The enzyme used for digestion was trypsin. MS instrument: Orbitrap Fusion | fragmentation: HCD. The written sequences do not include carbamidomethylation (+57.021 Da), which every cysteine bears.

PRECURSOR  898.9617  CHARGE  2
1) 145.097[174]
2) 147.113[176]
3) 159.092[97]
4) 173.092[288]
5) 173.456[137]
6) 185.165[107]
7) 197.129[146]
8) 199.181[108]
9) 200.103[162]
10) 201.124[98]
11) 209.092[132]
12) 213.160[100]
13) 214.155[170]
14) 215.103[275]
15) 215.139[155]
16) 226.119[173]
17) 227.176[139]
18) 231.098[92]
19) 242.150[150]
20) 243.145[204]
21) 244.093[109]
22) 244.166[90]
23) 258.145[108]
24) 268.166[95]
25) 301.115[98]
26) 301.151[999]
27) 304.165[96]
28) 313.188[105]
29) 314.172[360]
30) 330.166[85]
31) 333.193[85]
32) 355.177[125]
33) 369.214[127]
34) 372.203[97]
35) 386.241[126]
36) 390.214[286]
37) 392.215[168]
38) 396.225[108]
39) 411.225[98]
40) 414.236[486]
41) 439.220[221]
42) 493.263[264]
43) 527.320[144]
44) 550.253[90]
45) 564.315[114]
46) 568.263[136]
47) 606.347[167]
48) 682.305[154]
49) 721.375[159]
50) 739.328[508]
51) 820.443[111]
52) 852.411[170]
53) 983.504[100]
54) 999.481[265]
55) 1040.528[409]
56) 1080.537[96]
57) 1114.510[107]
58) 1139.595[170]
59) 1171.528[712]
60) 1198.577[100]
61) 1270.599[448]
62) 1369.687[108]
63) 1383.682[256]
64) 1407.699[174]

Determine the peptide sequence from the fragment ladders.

The neutral mass of the precursor (m/z 898.9617, 2+) is 1795.909 Da.

y series, C-terminal residue first, counted from water plus a proton (19.018):
y1 147.113: +128.095 = K
y3 439.220: +292.107 = a gap (could be E + Y, in either order)
y4 568.263: +129.043 = E
y5 682.305: +114.042 = N
y6 739.328: +57.023 = G
y7 852.411: +113.083 = L/I
y8 999.481: +147.070 = F
y9 1114.510: +115.029 = D
y10 1171.528: +57.018 = G
y11 1270.599: +99.071 = V
y12 1383.682: +113.083 = L/I
Delta mass, final y ion to intact peptide (MH+): 413.23 = an unread stretch

b series read N-terminus first; origin at a proton (1.007):
b2 173.092: +172.085 = a gap (could be A + T, in either order)
b3 301.151: +128.059 = Q
b4 414.236: +113.085 = L/I
b5 527.320: +113.084 = L/I

So far the sequence reads <gap 172.085>QLLVGDFLGNE<gap 292.107>K, with masses in place of the unread parts. Mass does not tell L from I, so L stands for either.

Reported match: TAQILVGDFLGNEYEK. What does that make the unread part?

- TA: calculated 172.085, observed 172.085
- YE: calculated 292.106, observed 292.107
Total: 1795.899 Da calculated, 1795.909 Da from the precursor.

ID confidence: confident
Annotation: b3 = 301.15 | y10 = 1171.53 | y6 = 739.33 | b4 = 414.24 | y11 = 1270.60 | b2 = 173.09 | y8 = 999.48 | y12 = 1383.68 | y3 = 439.22 | y1 = 147.11 | a2 = 145.10 | y7 = 852.41 | int QI-CO = 214.16 | int AQ = 200.10 | y5 = 682.31 | int QI = 242.15 | b5 = 527.32 | int IL = 227.18 | y4 = 568.26 | a4 = 386.24 | int NE = 244.09 | y2-H2O = 258.15 | b4-H2O = 396.23 | int IL-CO = 199.18 | y9 = 1114.51 | int LV-CO = 185.17 | int AQI = 313.19 | int LV = 213.16 | int GNE = 301.12 | y4-H2O = 550.25
Probably mixed in: VDVLTEVGYVDITGTSK, 2+, precursor 898.47. Ions: b2 = 215.10 | b3 = 314.17 | y4 = 392.22 | y5 = 493.26 | y6 = 606.35 | y7 = 721.38 | y8 = 820.44 | y9 = 983.50 | y10 = 1040.53 | y11 = 1139.60 | y13 = 1369.69